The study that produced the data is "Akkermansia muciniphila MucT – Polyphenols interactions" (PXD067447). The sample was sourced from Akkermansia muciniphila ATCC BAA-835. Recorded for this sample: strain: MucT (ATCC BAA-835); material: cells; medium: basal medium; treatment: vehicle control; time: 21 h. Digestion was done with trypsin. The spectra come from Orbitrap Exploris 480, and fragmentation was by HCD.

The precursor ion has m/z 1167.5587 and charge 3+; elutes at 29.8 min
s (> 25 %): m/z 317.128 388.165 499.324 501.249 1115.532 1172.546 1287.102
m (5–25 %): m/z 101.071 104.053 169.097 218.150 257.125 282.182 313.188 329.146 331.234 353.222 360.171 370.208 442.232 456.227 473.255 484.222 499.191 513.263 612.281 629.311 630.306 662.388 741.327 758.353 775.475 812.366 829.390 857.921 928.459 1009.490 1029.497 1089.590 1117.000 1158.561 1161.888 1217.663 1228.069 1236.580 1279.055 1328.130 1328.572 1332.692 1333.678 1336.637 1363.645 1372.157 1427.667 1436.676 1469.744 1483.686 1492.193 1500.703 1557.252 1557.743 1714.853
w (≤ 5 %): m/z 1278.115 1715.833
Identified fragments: [(218.150, "y(2) +AK"), (331.234, "y(3) +L"), (499.324, "y(5) +PA"), (662.388, "y(6) +Y"), (775.475, "y(7) +L"), (1089.590, "y(10) +GQE"), (1217.663, "y(11) +Q"), (1332.692, "y(12) +D"), (1469.744, "y(13) +H"), (1714.853, "y(16) +GST"), (857.921, "y(16)++"), (1009.490, "y(19)++ +TCV"), (1115.532, "y(21)++ +PD"), (1172.546, "y(22)++ +N"), (1236.580, "y(23)++ +Q"), (1287.102, "y(24)++ +T"), (1336.637, "y(25)++ +V"), (1372.157, "y(26)++ +A"), (1436.676, "y(27)++ +E"), (1500.703, "y(28)++ +Q"), (1557.252, "y(29)++ +I"), (317.128, "b(3) +MGQ"), (388.165, "b(4) +A"), (501.249, "b(5) +I"), (629.311, "b(6) +Q"), (758.353, "b(7) +E"), (829.390, "b(8) +A"), (928.459, "b(9) +V"), (1029.497, "b(10) +T"), (1483.686, "b(14)"), (1228.069, "y(23)-NH3++"), (1278.115, "y(24)-H2O++"), (1328.130, "y(25)-NH3++"), (1363.645, "y(26)-NH3++"), (1427.667, "y(27)-H2O++"), (1492.193, "y(28)-NH3++"), (484.222, "b(5)-NH3"), (612.281, "b(6)-NH3"), (741.327, "b(7)-NH3"), (812.366, "b(8)-NH3"), (360.171, "a(4)"), (473.255, "a(5)"), (1161.888, "p-NH3+++"), (169.097, "int PA"), (257.125, "int GQA"), (282.182, "int PAL"), (313.188, "int QAI"), (329.146, "int QEA"), (353.222, "int PALA"), (370.208, "int GQAI"), (442.232, "int AIQE"), (101.071, "immonium Q"), (104.053, "immonium M"), (1557.743, "y(29)++ isotope")]
Rank 1: MGQAIQEAVTQNPDTCVGSTHDQGQELYPALAK
Confidence: 99%
Elemental formula: C147H234N42O53S2; Bond coverage: 21 of 32; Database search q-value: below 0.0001; From protein: 4-hydroxy-tetrahydrodipicolinate reductase (dapB, B2UMF1); Organism: Akkermansia muciniphila; Observed mass: 3499.654 Da; Stretches of unproven order: M1-Q3, P13-D14, T15-V17, G18-T20, G24-E26, P29-A30, A32-K33